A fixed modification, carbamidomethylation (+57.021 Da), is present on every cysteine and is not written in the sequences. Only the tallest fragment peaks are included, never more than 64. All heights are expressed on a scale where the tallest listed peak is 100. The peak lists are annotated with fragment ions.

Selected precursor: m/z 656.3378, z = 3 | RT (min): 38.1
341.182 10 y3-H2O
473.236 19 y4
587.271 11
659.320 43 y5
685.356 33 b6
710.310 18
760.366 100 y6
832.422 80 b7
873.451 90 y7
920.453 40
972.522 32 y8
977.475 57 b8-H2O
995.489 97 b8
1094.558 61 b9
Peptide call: KAQVEEFYVITWNS(fo)PK - 40%; other - 60%
Precursor neutral mass: 1965.992 Da

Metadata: Material from Arabidopsis thaliana was analysed. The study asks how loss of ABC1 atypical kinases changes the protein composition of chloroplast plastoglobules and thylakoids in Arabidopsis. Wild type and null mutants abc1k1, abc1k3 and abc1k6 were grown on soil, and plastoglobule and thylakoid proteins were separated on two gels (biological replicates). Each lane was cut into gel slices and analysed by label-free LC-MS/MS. Experimental condition: strain: Col-0; time: 2.5 weeks growth; medium: soil, 16 hour photoperiod. Peptides were produced with trypsin as the protease. Spectra from Q Exactive.